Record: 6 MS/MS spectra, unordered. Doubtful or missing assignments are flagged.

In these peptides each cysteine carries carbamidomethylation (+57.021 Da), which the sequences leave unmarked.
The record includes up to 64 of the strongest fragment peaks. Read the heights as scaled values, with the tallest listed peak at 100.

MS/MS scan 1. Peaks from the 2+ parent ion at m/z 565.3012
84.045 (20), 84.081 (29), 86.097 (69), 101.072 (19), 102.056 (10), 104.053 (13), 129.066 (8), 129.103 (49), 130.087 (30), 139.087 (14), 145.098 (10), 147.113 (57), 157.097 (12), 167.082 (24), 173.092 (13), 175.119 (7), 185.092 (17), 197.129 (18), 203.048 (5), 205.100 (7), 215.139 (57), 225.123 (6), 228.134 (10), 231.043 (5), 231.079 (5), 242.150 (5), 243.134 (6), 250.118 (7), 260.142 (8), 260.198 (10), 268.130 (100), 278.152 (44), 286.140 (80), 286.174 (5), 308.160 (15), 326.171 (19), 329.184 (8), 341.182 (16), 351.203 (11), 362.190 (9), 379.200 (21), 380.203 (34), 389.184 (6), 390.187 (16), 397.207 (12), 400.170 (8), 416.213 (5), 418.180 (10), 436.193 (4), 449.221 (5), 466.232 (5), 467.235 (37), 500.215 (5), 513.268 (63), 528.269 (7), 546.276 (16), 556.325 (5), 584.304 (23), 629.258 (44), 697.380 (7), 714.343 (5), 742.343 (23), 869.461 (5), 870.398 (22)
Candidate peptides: not identified

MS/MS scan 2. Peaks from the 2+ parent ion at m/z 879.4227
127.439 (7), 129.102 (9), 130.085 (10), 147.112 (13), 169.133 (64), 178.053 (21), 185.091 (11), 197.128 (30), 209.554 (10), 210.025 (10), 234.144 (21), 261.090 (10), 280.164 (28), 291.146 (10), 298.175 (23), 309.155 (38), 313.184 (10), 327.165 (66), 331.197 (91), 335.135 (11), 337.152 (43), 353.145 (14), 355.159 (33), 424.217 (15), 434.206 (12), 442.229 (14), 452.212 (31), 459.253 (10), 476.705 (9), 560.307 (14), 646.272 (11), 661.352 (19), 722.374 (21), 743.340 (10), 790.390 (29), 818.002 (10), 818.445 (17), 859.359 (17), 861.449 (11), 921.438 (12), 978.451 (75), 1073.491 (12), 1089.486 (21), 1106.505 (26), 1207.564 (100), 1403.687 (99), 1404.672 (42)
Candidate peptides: no reliable match

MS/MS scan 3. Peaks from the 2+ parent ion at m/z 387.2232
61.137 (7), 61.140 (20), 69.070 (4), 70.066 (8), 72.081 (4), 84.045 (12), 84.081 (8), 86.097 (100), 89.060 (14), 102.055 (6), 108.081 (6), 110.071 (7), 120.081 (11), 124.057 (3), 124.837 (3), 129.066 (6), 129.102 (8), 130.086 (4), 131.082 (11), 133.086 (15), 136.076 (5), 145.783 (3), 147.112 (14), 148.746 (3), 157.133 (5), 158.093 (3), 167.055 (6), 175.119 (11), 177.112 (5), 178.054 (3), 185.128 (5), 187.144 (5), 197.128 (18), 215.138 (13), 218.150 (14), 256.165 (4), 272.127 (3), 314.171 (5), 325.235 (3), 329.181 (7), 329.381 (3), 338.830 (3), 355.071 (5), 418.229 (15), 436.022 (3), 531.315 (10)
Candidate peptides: no peptide assigned

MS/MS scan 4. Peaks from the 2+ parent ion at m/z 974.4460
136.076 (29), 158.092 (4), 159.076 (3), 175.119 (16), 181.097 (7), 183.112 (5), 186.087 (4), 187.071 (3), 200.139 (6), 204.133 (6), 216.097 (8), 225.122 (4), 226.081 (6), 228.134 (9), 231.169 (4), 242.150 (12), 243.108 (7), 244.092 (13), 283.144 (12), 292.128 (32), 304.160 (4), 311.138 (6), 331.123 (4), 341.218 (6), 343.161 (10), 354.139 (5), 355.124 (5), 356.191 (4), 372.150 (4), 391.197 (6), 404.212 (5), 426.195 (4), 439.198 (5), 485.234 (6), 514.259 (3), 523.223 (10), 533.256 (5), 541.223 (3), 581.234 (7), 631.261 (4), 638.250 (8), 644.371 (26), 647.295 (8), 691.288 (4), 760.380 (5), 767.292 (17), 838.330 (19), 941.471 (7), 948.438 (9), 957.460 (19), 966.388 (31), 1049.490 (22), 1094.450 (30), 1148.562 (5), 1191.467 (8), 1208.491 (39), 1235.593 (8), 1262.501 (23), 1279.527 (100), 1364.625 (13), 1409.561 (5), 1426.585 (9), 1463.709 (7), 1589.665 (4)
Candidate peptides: no peptide assigned

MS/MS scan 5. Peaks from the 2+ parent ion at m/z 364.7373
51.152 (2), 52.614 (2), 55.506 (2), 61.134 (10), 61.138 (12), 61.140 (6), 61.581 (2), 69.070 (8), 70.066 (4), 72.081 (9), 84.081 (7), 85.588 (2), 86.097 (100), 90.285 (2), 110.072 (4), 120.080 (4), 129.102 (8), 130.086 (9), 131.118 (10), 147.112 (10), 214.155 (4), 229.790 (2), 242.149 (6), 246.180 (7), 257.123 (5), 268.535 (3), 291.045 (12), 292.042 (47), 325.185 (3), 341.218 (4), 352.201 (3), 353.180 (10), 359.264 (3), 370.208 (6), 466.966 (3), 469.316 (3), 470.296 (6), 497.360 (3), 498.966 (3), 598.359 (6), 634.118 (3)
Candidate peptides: not identified

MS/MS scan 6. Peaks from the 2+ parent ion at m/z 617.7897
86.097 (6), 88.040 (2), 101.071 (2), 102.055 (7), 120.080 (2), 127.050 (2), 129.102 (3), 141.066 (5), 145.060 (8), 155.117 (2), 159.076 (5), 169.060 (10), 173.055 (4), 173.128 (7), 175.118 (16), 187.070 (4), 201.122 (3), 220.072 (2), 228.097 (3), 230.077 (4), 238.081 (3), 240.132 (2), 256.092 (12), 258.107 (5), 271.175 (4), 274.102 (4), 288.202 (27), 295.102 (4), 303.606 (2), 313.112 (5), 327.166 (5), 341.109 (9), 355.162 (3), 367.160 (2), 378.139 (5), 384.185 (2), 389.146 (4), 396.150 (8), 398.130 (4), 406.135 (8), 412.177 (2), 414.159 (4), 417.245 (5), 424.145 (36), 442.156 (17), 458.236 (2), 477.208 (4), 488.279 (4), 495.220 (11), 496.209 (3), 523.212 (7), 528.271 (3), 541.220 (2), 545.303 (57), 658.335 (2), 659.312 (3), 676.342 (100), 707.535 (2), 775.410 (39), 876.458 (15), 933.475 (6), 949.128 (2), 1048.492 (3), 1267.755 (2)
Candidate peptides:
* SADWTEELGAR, probability 0.40
Fragment ions: imm. L/I 86.097 | imm. D 88.040 | imm. E 102.055 | b2-H2O 141.066 | b2 159.076 | y1 175.118 | b3-H2O 256.092 | b3 274.102 | y5-NH3 528.271 | y5 545.303

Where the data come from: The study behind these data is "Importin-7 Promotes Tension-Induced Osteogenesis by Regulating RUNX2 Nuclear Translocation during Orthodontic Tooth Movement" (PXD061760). organism=Rattus norvegicus. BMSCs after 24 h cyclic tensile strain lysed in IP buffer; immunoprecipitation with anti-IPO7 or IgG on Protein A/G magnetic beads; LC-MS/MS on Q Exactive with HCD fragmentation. The digest was prepared with trypsin. Tandem mass spectra were obtained on Q Exactive. These are deconvoluted peaks, so an ion of higher charge, the precursor included, can appear at its 1+ m/z.